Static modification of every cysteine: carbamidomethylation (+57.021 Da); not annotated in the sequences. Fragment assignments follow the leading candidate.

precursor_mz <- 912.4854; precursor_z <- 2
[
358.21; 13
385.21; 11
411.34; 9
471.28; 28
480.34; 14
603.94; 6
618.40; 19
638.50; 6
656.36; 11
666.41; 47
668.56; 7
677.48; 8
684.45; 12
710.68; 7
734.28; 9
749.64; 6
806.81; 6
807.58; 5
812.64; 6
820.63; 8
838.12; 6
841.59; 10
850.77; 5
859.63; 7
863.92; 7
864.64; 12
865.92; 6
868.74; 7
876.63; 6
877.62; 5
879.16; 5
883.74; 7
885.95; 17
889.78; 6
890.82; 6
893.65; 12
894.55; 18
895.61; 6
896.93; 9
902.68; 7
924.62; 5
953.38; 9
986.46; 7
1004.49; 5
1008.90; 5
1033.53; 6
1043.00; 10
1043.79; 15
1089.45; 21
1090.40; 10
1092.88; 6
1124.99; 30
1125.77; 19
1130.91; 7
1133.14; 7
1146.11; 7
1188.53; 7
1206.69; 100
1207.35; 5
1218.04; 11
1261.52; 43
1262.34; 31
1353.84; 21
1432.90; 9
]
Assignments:
y9: 924.62
y12 +PGQ: 1206.69
y12++: 603.94
y13 +F: 1353.84
y13++: 677.48
b3 +[+26.0157]-IAF: 358.21
b4 +L: 471.28
b5 +F: 618.40
b13: 1432.90
y12-H2O: 1188.53
Sequences that fit:
* [+26.0157]-IAFLFPGQGSQFIGMGK (low, 40%)
Measured neutral mass: 1822.956 Da

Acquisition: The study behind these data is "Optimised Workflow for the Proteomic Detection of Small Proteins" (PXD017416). The sample is from Bacillus subtilis subsp. subtilis str. 168. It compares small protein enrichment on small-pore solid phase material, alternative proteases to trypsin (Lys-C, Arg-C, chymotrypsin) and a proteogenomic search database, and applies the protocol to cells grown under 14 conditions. Proteolytic enzyme: trypsin. Fragmentation was carried out by CID. Low-resolution MS/MS; allow 0.5 m/z on fragment masses.